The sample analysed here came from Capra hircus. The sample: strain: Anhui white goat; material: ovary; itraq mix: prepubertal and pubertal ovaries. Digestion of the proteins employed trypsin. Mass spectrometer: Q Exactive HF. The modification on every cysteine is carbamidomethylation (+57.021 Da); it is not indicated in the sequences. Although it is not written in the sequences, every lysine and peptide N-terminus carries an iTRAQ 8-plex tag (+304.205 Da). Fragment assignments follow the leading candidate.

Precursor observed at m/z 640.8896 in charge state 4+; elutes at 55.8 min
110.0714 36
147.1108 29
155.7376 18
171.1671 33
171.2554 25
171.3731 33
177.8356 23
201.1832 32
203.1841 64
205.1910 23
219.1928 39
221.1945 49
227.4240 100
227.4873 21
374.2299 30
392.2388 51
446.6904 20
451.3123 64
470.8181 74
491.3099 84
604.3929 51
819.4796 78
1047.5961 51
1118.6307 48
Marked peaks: 451.3123 y1; 470.8181 y3^2; 392.2388 b1; 491.3099 b2; 604.3929 b3; 819.4796 b6; 1047.5961 b8; 1118.6307 b9
Hits:
- SVLTGGLDALEFIGKK: almost certain
Modified residues: only the fixed ones; Chemical formula: C96[13C]21H198N27[15N]3O32; Calculated mass: 2559.5404 Da; Precursor error: -4.3 ppm; Share of listed intensity explained: 47%